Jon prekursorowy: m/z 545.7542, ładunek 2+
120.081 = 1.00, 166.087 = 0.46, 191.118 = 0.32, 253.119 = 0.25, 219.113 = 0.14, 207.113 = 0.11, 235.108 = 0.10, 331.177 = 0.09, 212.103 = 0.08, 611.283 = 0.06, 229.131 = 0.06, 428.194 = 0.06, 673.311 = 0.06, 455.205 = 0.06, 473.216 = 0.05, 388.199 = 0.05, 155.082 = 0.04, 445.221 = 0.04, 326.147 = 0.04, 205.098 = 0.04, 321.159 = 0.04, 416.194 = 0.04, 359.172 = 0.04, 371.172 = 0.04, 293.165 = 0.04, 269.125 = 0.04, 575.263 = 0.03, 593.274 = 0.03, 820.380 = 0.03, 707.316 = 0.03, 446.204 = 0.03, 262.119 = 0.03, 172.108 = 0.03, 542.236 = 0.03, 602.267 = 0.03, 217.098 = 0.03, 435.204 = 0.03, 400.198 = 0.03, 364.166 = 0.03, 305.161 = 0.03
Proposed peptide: AFFGGPGGFSF
Estimated confidence: 0.90
Also possible: none
Modified residues: none
Elemental formula: C55H67N11O13
Calculated mass: 1089.4920 Da
Error: +1.7 ppm
Intensity explained: 74%
Bond coverage: 4 of 10
Precursor neutral mass: 1089.494 Da
Residues whose order the peaks leave open: A1-F2, F3-G5, P6-F9
Ion assignments:
- 120.081: immonium F
- 155.082: internal GP
- 166.087: y1
- 191.118: a2
- 205.098: internal FG
- 212.103: internal GGP
- 219.113: b2
- 235.108: y2-H2O
- 253.119: y2
- 262.119: internal FGG
- 269.125: internal GGPG
- 359.172: internal FGGP
- 446.204: internal PGGFS
- 593.274: y6-H2O
- 611.283: y6
- 673.311: b8-H2O
- 707.316: y8-H2O
- 820.380: b9-H2O

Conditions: The sample originates from Homo sapiens. MS2 fragmentation method: HCD.